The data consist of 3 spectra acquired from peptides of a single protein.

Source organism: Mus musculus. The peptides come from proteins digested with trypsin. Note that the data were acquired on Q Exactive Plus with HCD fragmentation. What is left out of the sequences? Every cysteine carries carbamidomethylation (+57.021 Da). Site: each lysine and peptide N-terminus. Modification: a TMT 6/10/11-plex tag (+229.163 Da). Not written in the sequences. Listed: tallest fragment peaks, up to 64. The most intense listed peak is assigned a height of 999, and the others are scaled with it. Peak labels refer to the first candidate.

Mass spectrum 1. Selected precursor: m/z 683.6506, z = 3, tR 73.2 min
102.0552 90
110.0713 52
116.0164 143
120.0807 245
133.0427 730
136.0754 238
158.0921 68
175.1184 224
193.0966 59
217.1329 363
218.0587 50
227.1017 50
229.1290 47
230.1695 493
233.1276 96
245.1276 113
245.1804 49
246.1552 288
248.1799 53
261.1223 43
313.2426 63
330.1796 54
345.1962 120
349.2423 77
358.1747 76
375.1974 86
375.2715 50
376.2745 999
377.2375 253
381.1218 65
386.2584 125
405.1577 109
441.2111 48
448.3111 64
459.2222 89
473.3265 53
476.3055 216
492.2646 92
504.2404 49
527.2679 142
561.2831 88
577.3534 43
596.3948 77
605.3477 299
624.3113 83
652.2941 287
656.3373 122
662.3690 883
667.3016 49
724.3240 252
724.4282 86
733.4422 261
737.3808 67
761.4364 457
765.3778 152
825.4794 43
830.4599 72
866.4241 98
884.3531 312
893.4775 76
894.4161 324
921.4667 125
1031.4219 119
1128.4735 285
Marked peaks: 175.1184: y(1)+, 246.1552: y(2)+, 375.1974: y(3)+, 504.2404: y(4)+, 667.3016: y(5)+, 724.3240: y(6)+, 884.3531: y(7)+, 1031.4219: y(8)+, 1128.4735: y(9)+, 377.2375: b(1)+, 476.3055: b(2)+, 605.3477: b(3)+, 662.3690: b(4)+, 761.4364: b(5)+, 921.4667: b(6)+, 158.0921: y(1)-NH3+, 229.1290: y(2)-NH3+, 358.1747: y(3)-NH3+, 349.2423: a(1)+, 448.3111: a(2)+, 577.3534: a(3)+, 733.4422: a(5)+, 893.4775: a(6)+, 217.1329: PF-CO internal, 218.0587: CG internal, 245.1276: PF internal, 381.1218: CGY internal, 405.1577: CPF internal, 102.0552: imm. E, 120.0807: imm. F, 133.0427: imm. C(cam), 136.0754: imm. Y, 230.1695: tag ion
Leading candidate: FVEGVCPFCGYEEAR (prob. 99%)

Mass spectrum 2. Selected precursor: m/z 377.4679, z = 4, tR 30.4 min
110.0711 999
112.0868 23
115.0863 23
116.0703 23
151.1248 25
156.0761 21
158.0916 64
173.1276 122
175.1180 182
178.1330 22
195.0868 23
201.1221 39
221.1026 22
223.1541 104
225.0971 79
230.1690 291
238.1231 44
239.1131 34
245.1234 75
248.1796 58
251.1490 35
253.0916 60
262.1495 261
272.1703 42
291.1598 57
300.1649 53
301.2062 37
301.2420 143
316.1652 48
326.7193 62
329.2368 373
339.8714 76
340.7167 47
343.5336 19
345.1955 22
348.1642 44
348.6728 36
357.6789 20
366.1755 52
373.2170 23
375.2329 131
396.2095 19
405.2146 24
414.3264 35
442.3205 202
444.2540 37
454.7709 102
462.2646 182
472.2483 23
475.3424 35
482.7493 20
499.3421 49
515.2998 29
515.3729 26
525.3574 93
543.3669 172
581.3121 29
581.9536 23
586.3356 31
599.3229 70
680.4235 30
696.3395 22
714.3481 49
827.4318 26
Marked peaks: 175.1180: y(1)+, 262.1495: y(2)+, 375.2329: y(3)+, 462.2646: y(4)+, 599.3229: y(5)+, 300.1649: y(5)++, 714.3481: y(6)+, 357.6789: y(6)++, 827.4318: y(7)+, 482.7493: y(8)++, 329.2368: b(1)+, 442.3205: b(2)+, 543.3669: b(3)+, 680.4235: b(4)+, 340.7167: b(4)++, 454.7709: b(6)++, 158.0916: y(1)-NH3+, 245.1234: y(2)-NH3+, 444.2540: y(4)-H2O+, 581.3121: y(5)-H2O+, 291.1598: y(5)-H2O++, 696.3395: y(6)-H2O+, 348.6728: y(6)-H2O++, 405.2146: y(7)-H2O++, 525.3574: b(3)-H2O+, 301.2420: a(1)+, 414.3264: a(2)+, 515.3729: a(3)+, 173.1276: SL-CO internal, 201.1221: SL internal, 221.1026: TH-H2O internal, 223.1541: HI-CO internal, 225.0971: HS internal, 239.1131: TH internal, 251.1490: HI internal, 253.0916: DH internal, 366.1755: HID internal, 110.0711: imm. H, 112.0868: imm. R-NH3, 230.1690: tag ion
Leading candidate: VLTHIDHSLSR (prob. 99%)

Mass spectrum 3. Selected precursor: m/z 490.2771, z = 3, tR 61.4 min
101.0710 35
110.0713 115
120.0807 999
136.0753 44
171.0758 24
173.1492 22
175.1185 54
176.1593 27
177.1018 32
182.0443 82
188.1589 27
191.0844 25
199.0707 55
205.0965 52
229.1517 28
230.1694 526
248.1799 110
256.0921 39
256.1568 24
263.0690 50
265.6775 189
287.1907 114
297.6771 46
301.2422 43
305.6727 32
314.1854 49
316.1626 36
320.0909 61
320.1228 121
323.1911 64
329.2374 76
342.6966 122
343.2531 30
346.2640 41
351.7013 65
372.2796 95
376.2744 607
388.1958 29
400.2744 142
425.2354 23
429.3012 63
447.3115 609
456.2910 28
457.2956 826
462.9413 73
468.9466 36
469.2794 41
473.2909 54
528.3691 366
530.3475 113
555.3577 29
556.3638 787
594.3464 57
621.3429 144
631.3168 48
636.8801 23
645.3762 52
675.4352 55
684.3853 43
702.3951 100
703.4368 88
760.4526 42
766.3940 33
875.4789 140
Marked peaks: 376.2744: y(1)+, 447.3115: y(2)+, 594.3464: y(3)+, 297.6771: y(3)++, 766.3940: y(5)+, 287.1907: b(1)+, 400.2744: b(2)+, 457.2956: b(3)+, 556.3638: b(4)+, 703.4368: b(5)+, 760.4526: b(6)+, 875.4789: b(7)+, 530.3475: y(3)-CH4SO+, 265.6775: y(3)-CH4SO++, 645.3762: y(4)-CH4SO+, 702.3951: y(5)-CH4SO+, 372.2796: a(2)+, 429.3012: a(3)+, 528.3691: a(4)+, 675.4352: a(5)+, 468.9466: parent-CH4SO+++, 177.1018: FG-CO internal, 205.0965: FG internal, 263.0690: DM[+15.9949] internal, 320.0909: GDM[+15.9949] internal, 320.1228: FGD internal, 120.0807: imm. F, 230.1694: tag ion, 469.2794: parent-CH4SO+++ 13C
Leading candidate: GIGVFGDM[+15.9949]AK (prob. 99%)

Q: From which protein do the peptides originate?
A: Methionine--tRNA ligase, cytoplasmic (Mars1, Q68FL6).

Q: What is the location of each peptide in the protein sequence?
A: VLTHIDHSLSR (120-130), FVEGVCPFCGYEEAR (402-416), GIGVFGDMAK (601-610).

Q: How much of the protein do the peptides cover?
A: Covered residues: 36/902 (4%).